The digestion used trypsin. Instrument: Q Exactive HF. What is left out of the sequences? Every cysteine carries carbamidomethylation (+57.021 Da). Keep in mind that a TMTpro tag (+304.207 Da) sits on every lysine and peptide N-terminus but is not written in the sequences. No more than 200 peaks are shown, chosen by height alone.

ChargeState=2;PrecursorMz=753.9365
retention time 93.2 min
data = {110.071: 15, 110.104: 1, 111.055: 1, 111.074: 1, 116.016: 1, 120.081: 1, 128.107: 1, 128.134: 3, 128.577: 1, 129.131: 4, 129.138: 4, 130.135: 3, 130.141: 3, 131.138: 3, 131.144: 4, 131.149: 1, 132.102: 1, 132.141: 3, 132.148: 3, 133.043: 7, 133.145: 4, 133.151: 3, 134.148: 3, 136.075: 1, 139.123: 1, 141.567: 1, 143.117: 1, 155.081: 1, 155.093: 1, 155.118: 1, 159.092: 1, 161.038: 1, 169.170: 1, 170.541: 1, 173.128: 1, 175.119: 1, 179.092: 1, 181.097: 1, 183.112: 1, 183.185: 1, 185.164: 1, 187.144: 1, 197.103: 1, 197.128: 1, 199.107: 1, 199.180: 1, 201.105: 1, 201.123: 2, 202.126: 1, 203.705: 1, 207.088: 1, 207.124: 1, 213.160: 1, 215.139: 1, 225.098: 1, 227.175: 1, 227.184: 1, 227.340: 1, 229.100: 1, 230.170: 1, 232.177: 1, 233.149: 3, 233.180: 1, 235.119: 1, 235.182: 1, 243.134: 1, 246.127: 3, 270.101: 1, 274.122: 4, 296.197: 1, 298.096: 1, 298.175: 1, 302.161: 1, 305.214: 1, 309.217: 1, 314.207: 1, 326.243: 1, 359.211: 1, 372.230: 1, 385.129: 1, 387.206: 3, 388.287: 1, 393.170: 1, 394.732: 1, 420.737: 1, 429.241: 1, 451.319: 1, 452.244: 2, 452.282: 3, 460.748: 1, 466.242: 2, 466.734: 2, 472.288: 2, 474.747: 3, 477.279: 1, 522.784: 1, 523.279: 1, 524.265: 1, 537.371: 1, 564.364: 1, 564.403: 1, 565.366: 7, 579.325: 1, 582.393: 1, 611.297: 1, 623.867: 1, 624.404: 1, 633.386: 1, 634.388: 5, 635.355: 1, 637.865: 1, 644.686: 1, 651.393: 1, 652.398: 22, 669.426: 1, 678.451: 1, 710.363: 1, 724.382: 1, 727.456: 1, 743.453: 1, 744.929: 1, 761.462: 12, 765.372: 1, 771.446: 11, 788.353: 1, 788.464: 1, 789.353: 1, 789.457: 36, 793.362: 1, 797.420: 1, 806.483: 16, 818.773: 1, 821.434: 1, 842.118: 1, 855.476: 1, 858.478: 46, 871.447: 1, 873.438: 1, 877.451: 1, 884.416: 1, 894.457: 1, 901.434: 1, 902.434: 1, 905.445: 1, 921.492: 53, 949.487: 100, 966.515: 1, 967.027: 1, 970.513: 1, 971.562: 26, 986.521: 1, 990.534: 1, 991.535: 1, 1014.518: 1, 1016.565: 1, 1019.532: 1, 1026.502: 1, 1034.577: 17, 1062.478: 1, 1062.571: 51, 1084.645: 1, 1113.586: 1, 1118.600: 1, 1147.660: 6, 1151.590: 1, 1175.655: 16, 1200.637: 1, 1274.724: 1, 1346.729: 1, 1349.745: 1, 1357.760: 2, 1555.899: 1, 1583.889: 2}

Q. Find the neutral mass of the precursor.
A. Neutral mass = 2 × (m/z − 1.00728) = 1505.858 Da.

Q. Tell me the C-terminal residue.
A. Residue: leucine or isoleucine (L/I).

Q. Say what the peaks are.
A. 949.487 b5, 921.492 a5, 1062.571 b6, 789.457 b4, 652.398 b3, 1034.577 a6, 1175.655 b7, 110.071 immonium H, 761.462 a4, 771.446 b4-H2O, 133.043 immonium C(cam), 565.366 b2, 1147.660 a7, 634.388 b3-H2O, 129.138 reporter, 274.122 int(CL), 129.131 reporter, 133.145 reporter, 131.144 reporter, 452.282 b1, 134.148 reporter, 128.134 reporter, 132.148 reporter, 133.151 reporter, 130.135 reporter, 131.138 reporter, 130.141 reporter, 246.127 int(CL-CO), 233.149 y2, 132.141 reporter, 387.206 int(CLL), 466.242 b5-H2O(2+), 1357.760 b9-H2O, 201.123 int(LS), 227.175 int(LL), 298.096 int(HC), 624.404 a3, 522.784 b6-H2O(2+), 314.207 y3-H2O, 185.164 int(LV-CO), 305.214 intact tag, 173.128 int(LS-CO), 637.865 b8(2+), 207.088 int(SH-H2O), 385.129 int(SHC), 199.180 int(LL-CO), 537.371 a2, 524.265 int(HCLL), 213.160 int(LV), 225.098 int(SH), 197.103 int(SH-CO), 579.325 b7-H2O(2+), 270.101 int(HC-CO), 120.081 immonium F, 215.139 y2-H2O, 183.112 int(LS-H2O), 326.243 int(LLV), 1274.724 b8, 744.929 parent-H2O(2+), 855.476 y7, 131.149 reporter, 111.074 immonium H isotope, 202.126 int(LS) isotope

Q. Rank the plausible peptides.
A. FLSHCLLVTL (99%)

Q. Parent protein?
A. Hemoglobin subunit alpha-1/2 (Hba1, P01946), residues 101 to 110 (shared; other genes: 4).

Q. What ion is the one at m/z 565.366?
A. The peak at m/z 565.366 is b2: the first 2 residues (FL), charge 1+.

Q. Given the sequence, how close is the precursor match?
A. We calculate m/z 753.9373, so the error is -1.1 ppm.